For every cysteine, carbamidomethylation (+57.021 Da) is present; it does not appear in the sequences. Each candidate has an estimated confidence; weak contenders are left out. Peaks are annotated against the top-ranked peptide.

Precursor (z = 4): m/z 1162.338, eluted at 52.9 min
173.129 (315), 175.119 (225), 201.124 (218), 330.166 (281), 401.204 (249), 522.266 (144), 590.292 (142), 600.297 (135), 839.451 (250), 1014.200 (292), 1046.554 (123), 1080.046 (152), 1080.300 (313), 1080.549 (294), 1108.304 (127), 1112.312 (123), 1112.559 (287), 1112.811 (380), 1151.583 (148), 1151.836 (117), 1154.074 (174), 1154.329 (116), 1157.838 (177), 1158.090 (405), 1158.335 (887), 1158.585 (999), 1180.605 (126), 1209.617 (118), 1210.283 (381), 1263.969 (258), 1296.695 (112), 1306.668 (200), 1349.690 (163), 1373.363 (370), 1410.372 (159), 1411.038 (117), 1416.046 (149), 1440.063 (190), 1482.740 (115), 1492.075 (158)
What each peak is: 175.119 y(1) +R; 522.266 y(4) +FAE; 590.292 y(10)++; 839.451 y(14)++; 1046.554 y(18)++; 1180.605 y(29)+++; 1209.617 y(30)+++ +S; 1263.969 y(31)+++ +Y; 1306.668 y(32)+++ +K; 1349.690 y(33)+++ +E; 1373.363 y(34)+++ +A; 1416.046 y(35)+++ +Q; 1080.046 y(36)++++ +A; 1482.740 y(37)+++ +E; 1112.312 y(37)++++; 201.124 b(2) +SL; 330.166 b(3) +E; 401.204 b(4) +A; 600.297 b(6) +QA; 173.129 a(2); 1157.838 precursor-H2O++++; 1158.090 precursor-NH3++++; 1080.300 y(36)++++ 13C; 1080.549 y(36)++++ 13C2; 1112.559 y(37)++++ 13C; 1112.811 y(37)++++ 13C2; 1158.335 precursor-NH3++++ 13C; 1158.585 precursor-NH3++++ 13C2
Candidate peptides:
- SLEAQAEKYSQKEDRYEEEIKVLSDKLKEAETRAEFAER - fairly high, 90%
Mods: none; Formula: C200H321N55O72; Matched intensity: 78%; Bonds covered: 14 of 38; Organism: Homo sapiens; Measured neutral mass: 4645.323 Da

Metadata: In terms of species, the sample is from Homo sapiens. Sample details: clinical group: histologically normal; time: fetal; material: heart; extract: basic reversed-phase peptide fractionation; method: basic reversed-phase fractionation, LTQ Orbitrap Elite; fraction: 20. The protease here was trypsin. Fragmentation type: HCD.